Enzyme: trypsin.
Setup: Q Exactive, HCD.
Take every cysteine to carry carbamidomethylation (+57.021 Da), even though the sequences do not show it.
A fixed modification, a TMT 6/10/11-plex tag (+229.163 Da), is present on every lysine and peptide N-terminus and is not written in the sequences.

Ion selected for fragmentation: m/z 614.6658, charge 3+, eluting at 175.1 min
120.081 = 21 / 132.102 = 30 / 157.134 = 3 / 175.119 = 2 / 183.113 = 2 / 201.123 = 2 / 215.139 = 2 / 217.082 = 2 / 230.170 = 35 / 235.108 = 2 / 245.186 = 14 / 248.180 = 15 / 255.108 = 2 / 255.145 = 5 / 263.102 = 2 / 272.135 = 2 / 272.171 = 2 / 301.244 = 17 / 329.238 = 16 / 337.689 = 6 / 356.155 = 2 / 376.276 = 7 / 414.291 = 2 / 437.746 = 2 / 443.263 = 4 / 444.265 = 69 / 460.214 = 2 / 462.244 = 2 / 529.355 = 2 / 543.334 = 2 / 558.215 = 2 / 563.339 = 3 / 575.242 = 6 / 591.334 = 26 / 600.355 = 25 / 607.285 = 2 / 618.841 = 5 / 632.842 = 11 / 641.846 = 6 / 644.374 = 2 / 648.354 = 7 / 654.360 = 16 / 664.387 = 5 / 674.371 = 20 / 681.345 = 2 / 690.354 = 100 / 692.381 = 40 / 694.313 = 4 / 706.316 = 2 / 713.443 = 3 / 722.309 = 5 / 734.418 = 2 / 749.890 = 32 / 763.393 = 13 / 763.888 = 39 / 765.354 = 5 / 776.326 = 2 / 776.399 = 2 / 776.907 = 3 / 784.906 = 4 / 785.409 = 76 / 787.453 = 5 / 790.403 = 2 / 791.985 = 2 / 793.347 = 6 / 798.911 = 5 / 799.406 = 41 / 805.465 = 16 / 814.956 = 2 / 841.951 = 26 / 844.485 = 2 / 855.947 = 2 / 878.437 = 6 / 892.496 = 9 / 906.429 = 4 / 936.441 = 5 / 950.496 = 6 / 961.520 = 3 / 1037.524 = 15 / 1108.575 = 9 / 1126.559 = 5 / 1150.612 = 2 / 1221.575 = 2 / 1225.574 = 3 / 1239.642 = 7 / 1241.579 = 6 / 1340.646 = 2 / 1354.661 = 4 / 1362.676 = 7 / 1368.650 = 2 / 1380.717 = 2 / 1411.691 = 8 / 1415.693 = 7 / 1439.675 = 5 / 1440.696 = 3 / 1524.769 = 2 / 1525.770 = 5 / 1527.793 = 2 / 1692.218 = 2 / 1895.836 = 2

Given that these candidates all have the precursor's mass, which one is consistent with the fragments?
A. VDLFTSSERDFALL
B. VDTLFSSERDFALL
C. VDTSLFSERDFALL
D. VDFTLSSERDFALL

Candidate D, VDFTLSSERDFALL.

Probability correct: 99%
Peak identities: imm F = 120.081 | y1 = 132.102 | internal-LS-H2O = 183.113 | internal-LS = 201.123 | internal-TL = 215.139 | internal-SE = 217.082 | intact tag = 230.170 | internal-DF-CO = 235.108 | y2 = 245.186 | internal-DF = 263.102 | internal-RD = 272.135 | a1 = 301.244 | b1 = 329.238 | b2 = 444.265 | internal-SSER = 460.214 | a3 = 563.339 | b3 = 591.334 | b9++ = 632.842 | a4 = 664.387 | b4-H2O = 674.371 | b10-H2O++ = 681.345 | b10++ = 690.354 | b4 = 692.381 | y6 = 734.418 | b11++ = 763.888 | b5-H2O = 787.453 | b12-H2O++ = 790.403 | b12++ = 799.406 | b5 = 805.465 | b13++ = 855.947 | b6 = 892.496 | y8 = 950.496 | b7-H2O = 961.520 | y9 = 1037.524 | b8 = 1108.575 | y10 = 1150.612 | b10-NH3 = 1362.676 | y12-H2O = 1380.717